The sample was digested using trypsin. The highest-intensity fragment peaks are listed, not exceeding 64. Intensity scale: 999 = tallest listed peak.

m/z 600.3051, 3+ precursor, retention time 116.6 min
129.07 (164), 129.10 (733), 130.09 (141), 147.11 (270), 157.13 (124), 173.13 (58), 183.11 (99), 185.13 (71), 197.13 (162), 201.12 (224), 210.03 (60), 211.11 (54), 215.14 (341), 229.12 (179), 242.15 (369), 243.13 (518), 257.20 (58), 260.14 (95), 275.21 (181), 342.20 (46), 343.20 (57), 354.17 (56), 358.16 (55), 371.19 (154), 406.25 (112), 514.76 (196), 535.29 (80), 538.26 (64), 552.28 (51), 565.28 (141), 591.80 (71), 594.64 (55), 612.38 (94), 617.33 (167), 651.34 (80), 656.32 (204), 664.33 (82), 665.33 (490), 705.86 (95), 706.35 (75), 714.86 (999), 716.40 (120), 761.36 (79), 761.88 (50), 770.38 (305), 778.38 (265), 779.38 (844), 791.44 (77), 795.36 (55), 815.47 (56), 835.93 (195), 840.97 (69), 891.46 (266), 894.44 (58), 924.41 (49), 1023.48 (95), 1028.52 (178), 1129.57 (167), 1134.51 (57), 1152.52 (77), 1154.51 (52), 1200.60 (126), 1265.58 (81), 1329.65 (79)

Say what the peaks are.
147.11 is y1+; 275.21 is y2+; 406.25 is y3+; 535.29 is y4+; 664.33 is y5+; 778.38 is y6+; 891.46 is y7+; 1028.52 is y8+; 514.76 is y8++; 1129.57 is y9+; 565.28 is y9++; 1200.60 is y10+; 1329.65 is y11+; 665.33 is y11++; 714.86 is y12++; 779.38 is y13++; 835.93 is y14++; 129.07 is b2+; 242.15 is b3+; 371.19 is b4+; 129.10 is y1-H2O+; 130.09 is y1-NH3+; 257.20 is y2-H2O+; 591.80 is y10-H2O++; 656.32 is y11-H2O++; 705.86 is y12-H2O++; 706.35 is y12-NH3++; 770.38 is y13-H2O++; 343.20 is a4+; 157.13 is int AL-CO; 185.13 is int AL; 201.12 is int EV-CO; 211.11 is int EV-H2O; 215.14 is int LE-CO; 229.12 is int EV; 243.13 is int LE; 260.14 is int MK; 342.20 is int LEV; 358.16 is int EVE

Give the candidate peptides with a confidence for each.
GALEVEATHINEEMKK 99%

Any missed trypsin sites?
Missed sites: 1, after K15.

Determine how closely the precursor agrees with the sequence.
The calculated m/z comes out at 600.3050, for an error of +0.2 ppm.